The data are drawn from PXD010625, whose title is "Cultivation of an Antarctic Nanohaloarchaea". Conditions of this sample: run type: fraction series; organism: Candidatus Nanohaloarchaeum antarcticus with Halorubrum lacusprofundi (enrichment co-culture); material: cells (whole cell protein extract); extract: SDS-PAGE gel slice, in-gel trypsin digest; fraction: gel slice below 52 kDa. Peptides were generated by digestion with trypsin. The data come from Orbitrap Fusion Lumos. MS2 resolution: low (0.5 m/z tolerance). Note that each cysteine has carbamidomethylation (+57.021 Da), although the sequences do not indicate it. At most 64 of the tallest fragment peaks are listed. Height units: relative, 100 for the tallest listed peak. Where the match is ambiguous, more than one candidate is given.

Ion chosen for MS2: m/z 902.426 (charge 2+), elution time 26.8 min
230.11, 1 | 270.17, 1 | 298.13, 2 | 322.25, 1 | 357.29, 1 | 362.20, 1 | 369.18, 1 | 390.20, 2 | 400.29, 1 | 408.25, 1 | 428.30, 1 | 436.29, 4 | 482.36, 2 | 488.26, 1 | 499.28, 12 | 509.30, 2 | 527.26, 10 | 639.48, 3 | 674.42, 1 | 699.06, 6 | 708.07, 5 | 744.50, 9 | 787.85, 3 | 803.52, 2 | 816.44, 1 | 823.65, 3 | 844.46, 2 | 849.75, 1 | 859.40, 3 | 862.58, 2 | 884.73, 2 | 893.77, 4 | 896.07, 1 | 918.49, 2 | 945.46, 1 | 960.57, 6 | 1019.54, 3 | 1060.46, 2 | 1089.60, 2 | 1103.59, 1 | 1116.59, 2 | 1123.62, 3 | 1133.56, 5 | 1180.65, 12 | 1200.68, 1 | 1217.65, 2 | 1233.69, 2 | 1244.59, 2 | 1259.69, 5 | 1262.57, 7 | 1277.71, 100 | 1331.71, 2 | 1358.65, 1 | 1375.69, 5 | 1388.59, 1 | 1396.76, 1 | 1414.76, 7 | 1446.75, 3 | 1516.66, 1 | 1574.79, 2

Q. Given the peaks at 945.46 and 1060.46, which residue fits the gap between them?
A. Observed 115.00, residue mass 115.03, matched to aspartate (D).

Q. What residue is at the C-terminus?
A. Residue: arginine (R).

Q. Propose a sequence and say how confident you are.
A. SAACHPGYTDTNLQLR [near certain]

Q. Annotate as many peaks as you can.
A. 1277.71 is y11, 499.28 is a5, 1180.65 is y10, 527.26 is b5, 744.50 is y6, 1414.76 is y12, 699.06 is y12-H2O++, 960.57 is y8, 1133.56 is a11, 708.07 is y12++, 1259.69 is y11-H2O, 1123.62 is y9, 639.48 is y11++, 823.65 is y14++, 787.85 is y13++, 1060.46 is b10, 844.46 is b8, 390.20 is b4, 1516.66 is b14, 945.46 is b9

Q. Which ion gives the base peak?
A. Ion y11 is the peak at m/z 1277.71: the last 11 residues (PGYTDTNLQLR), charge 1+.

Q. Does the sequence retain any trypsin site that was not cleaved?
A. It has none.

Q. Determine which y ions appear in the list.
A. y6, y8, y9, y10, y11, y12, y13 and y14.